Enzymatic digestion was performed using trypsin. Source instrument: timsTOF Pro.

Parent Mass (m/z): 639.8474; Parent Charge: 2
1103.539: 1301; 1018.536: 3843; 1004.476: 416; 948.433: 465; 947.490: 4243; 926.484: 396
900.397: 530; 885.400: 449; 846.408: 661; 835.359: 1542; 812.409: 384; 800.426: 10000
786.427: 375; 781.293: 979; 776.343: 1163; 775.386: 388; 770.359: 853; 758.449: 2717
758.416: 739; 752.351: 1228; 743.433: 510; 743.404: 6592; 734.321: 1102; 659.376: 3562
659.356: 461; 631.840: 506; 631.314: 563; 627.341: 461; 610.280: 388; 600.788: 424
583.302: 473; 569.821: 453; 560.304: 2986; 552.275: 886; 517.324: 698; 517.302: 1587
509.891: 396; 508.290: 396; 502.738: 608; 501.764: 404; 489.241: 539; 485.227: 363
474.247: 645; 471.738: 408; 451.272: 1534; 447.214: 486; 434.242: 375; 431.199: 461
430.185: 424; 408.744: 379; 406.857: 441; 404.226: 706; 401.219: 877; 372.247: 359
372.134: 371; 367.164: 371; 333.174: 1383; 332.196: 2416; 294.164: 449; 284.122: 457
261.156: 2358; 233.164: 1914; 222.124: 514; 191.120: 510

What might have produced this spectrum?
LFAFGPEITQR [99%]

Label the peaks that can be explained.
404.226	y3
517.302	y4
743.404	y6
800.426	y7
947.490	y8
474.247	y8²⁺
1018.536	y9
583.302	y10²⁺
261.156	b2
332.196	b3
233.164	a2
284.122	int GPE
Probable co-eluting peptide: HRPDYTPHVDC(+57.02)GDFVVVINADK, 4+, precursor 639.31. Ions: b2 294.164, y3 333.174, y5 560.304, b6 770.359, b9 1103.539